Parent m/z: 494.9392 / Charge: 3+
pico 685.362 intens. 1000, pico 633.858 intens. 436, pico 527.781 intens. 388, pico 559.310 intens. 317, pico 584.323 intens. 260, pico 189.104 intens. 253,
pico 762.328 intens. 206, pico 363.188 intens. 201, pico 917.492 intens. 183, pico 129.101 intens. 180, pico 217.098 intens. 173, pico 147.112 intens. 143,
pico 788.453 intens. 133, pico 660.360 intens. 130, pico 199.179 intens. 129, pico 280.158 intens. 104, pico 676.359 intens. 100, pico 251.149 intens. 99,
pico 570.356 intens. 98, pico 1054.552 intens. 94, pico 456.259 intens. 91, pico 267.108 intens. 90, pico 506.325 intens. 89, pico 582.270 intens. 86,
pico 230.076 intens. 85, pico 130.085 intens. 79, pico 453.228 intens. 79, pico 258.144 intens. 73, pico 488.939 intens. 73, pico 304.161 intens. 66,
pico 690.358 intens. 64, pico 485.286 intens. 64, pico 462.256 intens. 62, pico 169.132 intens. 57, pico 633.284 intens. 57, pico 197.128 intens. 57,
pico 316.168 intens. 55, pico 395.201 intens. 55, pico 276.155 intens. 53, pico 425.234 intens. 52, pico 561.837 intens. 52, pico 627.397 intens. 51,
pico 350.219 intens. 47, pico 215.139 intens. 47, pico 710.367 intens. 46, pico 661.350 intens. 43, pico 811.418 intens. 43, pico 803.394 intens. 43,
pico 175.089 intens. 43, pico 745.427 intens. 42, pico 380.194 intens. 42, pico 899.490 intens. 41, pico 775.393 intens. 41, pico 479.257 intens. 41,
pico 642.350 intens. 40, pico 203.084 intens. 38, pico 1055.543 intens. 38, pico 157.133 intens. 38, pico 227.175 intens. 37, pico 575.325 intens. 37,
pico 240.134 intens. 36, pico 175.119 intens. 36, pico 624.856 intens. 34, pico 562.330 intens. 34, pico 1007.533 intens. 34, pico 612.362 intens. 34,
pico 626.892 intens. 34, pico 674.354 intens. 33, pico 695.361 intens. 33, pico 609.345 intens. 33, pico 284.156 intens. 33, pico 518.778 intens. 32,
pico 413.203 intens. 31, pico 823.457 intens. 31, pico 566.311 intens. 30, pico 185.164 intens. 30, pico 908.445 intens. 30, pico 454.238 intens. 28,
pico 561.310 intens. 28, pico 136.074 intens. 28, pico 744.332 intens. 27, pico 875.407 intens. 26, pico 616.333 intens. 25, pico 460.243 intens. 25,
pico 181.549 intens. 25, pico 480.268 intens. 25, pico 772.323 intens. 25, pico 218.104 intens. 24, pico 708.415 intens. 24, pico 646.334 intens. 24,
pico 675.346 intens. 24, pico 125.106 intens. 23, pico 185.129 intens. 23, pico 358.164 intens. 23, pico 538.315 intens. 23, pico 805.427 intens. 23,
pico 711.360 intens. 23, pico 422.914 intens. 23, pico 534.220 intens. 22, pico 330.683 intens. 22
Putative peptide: LCVLHEKTPVSEK
Probability: 0.99
Alternatives: none found
PTMs: none; Calculated mass: 1481.7912 Da; Explained intensity: 69%; Backbone bonds with an ion: 12 of 12; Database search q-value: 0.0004; Observed mass: 1481.796 Da
Ion assignments:
147.112  y1
276.155  y2
363.188  y3
462.256  y4
559.310  y5
280.158  y5++
660.360  y6
330.683  y6++
788.453  y7
917.492  y8
1054.552  y9
527.781  y9++
584.323  y10++
633.858  y11++
685.362  y12++
217.098  b2
316.168  b3
566.311  b5
695.361  b6
823.457  b7
129.101  y1-H2O
130.085  y1-NH3
258.144  y2-H2O
642.350  y6-H2O
899.490  y8-H2O
518.778  y9-H2O++
575.325  y10-H2O++
624.856  y11-H2O++
676.359  y12-H2O++
454.238  b8-NH3++
189.104  a2
538.315  a5
488.939  prec-H2O+++
169.132  int(PV-CO)
175.089  int(CV-CO)
197.128  int(PV)
203.084  int(CV)
251.149  int(LH)
267.108  int(HE)
350.219  int(VLH)
380.194  int(LHE)
395.201  int(HEK)
413.203  int(PVSE)
453.228  int(CVLH)
218.104  b2 iso1

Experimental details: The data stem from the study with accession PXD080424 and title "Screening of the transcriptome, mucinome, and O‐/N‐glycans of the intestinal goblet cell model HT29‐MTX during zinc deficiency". This one is from Homo sapiens. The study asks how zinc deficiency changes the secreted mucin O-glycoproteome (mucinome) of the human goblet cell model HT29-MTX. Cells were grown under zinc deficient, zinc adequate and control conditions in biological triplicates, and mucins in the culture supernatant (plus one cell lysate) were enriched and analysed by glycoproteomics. The peptides come from proteins digested with trypsin. MS instrument: Orbitrap Eclipse | fragmentation: HCD.